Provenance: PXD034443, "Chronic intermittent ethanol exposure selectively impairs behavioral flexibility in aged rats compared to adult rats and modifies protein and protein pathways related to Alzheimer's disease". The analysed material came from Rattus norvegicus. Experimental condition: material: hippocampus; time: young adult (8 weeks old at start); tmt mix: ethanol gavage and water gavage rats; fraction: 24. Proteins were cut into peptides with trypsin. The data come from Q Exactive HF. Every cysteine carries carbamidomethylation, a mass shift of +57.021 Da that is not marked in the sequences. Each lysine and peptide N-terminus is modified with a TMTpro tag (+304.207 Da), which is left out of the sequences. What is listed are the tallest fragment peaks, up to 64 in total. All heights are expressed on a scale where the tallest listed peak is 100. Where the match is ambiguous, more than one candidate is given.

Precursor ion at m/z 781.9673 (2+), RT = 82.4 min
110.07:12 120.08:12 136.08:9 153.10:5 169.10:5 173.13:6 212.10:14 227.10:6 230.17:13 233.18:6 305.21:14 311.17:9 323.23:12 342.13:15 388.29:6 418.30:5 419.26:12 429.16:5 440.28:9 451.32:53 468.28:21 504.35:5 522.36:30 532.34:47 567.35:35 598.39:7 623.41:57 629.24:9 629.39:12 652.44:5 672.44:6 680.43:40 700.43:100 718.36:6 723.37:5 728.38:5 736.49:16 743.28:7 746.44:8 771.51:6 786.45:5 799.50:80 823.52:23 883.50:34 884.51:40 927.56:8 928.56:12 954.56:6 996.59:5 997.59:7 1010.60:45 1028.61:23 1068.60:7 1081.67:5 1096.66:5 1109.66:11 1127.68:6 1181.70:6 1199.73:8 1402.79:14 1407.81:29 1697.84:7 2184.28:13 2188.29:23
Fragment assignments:
y1	451.32
y2	598.39
y4	786.45
y5	883.50
y6	996.59
b1	468.28
b2	567.35
b3	680.43
a1	440.28
a3	652.44
immonium F	120.08
immonium Y	136.08
whole tag	305.21
Call: YVIPGMFK
Assignment confidence: 99%
Chemical formula: C63[13C]14H121N11[15N]4O16S
Intensity explained: 23%
Cleavages seen: 6 of 7
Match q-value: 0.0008
From protein: Cytoplasmic aconitate hydratase (Aco1, Q63270)
Position in protein: 603-610
Taxon: Rattus norvegicus
Observed mass: 1561.920 Da
Order not fixed by the main ion series: G5-M6